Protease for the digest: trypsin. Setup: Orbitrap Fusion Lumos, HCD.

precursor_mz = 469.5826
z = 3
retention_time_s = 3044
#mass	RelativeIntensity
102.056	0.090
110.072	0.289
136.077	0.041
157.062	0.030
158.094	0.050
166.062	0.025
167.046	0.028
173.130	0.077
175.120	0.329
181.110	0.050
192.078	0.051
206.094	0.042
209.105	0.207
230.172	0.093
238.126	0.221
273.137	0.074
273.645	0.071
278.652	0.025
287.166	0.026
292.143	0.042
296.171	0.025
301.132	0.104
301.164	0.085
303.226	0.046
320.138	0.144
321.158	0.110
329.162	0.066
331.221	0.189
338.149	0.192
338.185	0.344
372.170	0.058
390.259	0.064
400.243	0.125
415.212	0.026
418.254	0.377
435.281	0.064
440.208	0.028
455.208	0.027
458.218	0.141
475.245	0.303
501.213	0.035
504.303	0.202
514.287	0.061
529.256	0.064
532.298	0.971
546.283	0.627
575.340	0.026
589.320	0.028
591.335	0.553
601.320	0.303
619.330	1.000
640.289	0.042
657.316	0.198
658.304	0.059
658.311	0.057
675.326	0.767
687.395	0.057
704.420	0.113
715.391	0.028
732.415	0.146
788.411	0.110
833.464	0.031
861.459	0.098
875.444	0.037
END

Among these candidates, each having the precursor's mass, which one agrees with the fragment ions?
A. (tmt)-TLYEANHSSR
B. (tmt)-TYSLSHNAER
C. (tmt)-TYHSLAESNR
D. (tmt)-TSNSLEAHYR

D

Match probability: 99%
Interpreted peaks: 175.120 (y_1); 338.185 (y_2); 475.245 (y_3); 238.126 (y_3^2); 546.283 (y_4); 273.645 (y_4^2); 675.326 (y_5); 788.411 (y_6); 875.444 (y_7); 331.221 (b_1); 418.254 (b_2); 532.298 (b_3); 619.330 (b_4); 732.415 (b_5); 861.459 (b_6); 158.094 (y_1-NH3); 321.158 (y_2-NH3); 458.218 (y_3-NH3); 529.256 (y_4-NH3); 657.316 (y_5-H2O); 658.304 (y_5-NH3); 329.162 (y_5-H2O^2); 400.243 (b_2-H2O); 514.287 (b_3-H2O); 601.320 (b_4-H2O); 715.391 (b_5-NH3); 303.226 (a_1); 390.259 (a_2); 504.303 (a_3); 591.335 (a_4); 704.420 (a_5); 833.464 (a_6); 181.110 (int(AH-CO)); 209.105 (int(AH)); 273.137 (int(HY-CO)); 301.132 (int(HY)); 320.138 (int(EAH-H2O)); 338.149 (int(EAH)); 372.170 (int(AHY)); 501.213 (int(EAHY)); 102.056 (imm. E); 110.072 (imm. H); 136.077 (imm. Y); 230.172 (intact tag)